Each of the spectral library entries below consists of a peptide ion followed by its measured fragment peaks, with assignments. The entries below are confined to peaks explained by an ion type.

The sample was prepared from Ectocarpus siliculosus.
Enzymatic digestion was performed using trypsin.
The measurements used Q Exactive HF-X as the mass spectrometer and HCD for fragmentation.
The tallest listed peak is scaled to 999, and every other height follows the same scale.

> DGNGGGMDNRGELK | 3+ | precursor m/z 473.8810
129.103; 999 (y1-H2O) / 130.087; 479 (y1-NH3) / 145.061; 310 (a2) / 147.113; 922 (y1) / 173.055; 210 (b2) /
260.197; 763 (y2) / 358.705; 221 (y6²⁺) / 456.257; 176 (int(RGEL)) / 510.251; 291 (y9²⁺) / 538.755; 212 (y10²⁺) /
567.271; 406 (y11²⁺) / 615.772; 170 (y12-NH3²⁺)
Match confidence: 0.99

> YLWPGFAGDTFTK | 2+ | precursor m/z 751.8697
120.081; 213 (imm. F) / 129.103; 104 (y1-H2O) / 136.076; 234 (imm. Y) / 147.113; 90 (y1) / 155.082; 52 (int(PG)) /
159.092; 999 (imm. W) / 217.082; 97 (int(DT)) / 249.160; 265 (a2) / 277.154; 177 (b2) / 496.281; 60 (y4) /
520.756; 155 (y10²⁺) / 545.236; 46 (int(PGFAGD)) / 613.797; 64 (y11²⁺) / 668.327; 68 (y6) / 739.352; 87 (y7) /
886.428; 66 (y8) / 943.454; 97 (y9) / 1022.497; 48 (y10-H2O) / 1040.504; 567 (y10)
Match confidence: 0.99

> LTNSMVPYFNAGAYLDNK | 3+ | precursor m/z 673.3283
147.113; 433 (y1) / 187.144; 402 (a2) / 215.139; 406 (b2) / 261.157; 607 (y2) / 376.183; 378 (y3) /
489.269; 308 (y4) / 522.233; 294 (int(PYFN)) / 646.324; 364 (b6) / 652.327; 492 (y5) / 723.367; 253 (y6) /
780.387; 999 (y7) / 851.425; 488 (y8) / 965.466; 390 (y9)
Match confidence: 0.99